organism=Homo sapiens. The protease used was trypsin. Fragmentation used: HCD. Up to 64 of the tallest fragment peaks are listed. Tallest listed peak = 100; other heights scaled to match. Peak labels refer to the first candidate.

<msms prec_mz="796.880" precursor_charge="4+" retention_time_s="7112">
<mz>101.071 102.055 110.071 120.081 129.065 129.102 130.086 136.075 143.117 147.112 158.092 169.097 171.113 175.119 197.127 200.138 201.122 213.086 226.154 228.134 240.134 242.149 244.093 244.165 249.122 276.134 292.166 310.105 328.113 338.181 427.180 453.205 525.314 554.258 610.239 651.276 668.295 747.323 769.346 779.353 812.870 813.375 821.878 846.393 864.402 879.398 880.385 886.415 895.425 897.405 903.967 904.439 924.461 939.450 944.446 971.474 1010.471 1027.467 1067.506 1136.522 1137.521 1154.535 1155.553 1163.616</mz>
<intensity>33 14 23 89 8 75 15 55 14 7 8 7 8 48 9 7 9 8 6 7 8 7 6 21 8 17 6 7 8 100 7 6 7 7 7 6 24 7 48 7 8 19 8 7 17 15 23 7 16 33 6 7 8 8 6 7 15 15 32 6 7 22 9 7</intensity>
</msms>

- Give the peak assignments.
  175.12: y1 +R, 338.18: y2 +Y, 453.21: y3 +D, 554.26: y4 +T, 668.30: y5 +N, 769.35: y6 +T, 897.41: y7 +Q, 1010.47: y8 +L, 1067.51: y9 +G, 1154.54: y10 +S, 864.40: b7, 1027.47: b8 +Y, 1155.55: b9 +K, 821.88: b14++, 895.43: b15++ +F, 158.09: y1-NH3, 651.28: y5-NH3, 879.40: y7-H2O, 880.39: y7-NH3, 1136.52: y10-H2O, 1137.52: y10-NH3, 328.11: b3-H2O, 747.32: b6-H2O, 846.39: b7-H2O, 812.87: b14-H2O++, 813.38: b14-NH3++, 886.42: b15-H2O++, 102.06: a1, 143.12: int. GL-CO, 171.11: int. GL, 200.14: int. QV-CO, 201.12: int. IS, 228.13: int. QV, 242.15: int. QI, 249.12: int. TF, 276.13: int. FQ, 292.17: int. YK, 101.07: imm Q, 120.08: imm F, 136.08: imm Y

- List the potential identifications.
  1. ESEYKQVYKGEEATFQISGLQTNTDYR (0.99)

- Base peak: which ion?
  The signal at m/z 338.181 corresponds to y2, namely the last 2 residues (YR), charge 1+.